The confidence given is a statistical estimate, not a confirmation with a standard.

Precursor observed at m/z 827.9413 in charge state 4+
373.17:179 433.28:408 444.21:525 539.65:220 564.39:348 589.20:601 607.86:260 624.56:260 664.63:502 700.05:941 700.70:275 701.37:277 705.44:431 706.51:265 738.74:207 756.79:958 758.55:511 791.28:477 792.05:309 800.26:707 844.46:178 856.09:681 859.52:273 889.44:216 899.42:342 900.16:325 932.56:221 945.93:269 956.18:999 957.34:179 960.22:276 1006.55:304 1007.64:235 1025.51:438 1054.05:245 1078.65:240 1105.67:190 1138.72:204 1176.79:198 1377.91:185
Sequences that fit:
  [+229.1629]-MALDALLQEIALSEPQLC[+57.0215]EVLQVAGPDR: fairly confident, 90%
Modifications: a TMT 6/10/11-plex tag on the N-terminus and carbamidomethylation on C18
Monoisotopic mass: 3307.7359 Da
Error: +0.1 ppm
Intensity explained: 31%
From protein: Zinc finger CCCH-type antiviral protein 1 (ZC3HAV1, Q7Z2W4)
Protein positions: 21-48
Species: Homo sapiens
Observed mass: 3307.736 Da
Stretches of unproven order: M1-L6, Q8-E9, I10-A11, P15-A24, G25-R28
Fragment annotation:
y4: 444.21
y14^2: 791.28
y15^2: 856.09
y16^2: 899.42
y17^2: 956.18
y21^2: 1176.79
b6: 844.46
b9^2: 607.86
b11^2: 700.05

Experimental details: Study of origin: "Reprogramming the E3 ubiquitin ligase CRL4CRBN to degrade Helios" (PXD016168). Origin (species): Homo sapiens. Sample details: run type: fraction series; strain: Jurkat; material: cells; health: T-cell acute lymphoblastic leukemia cell line; time: 4 hours; tmt channels: vehicle (DMSO) x3, ALV1 1 µM, ALV2 1 µM; fraction: 14. The proteins had been digested by trypsin. The mass spectrometer used was Orbitrap Fusion Lumos, with CID as the fragmentation method. Fragments were measured at unit resolution, so match them within 0.5 m/z.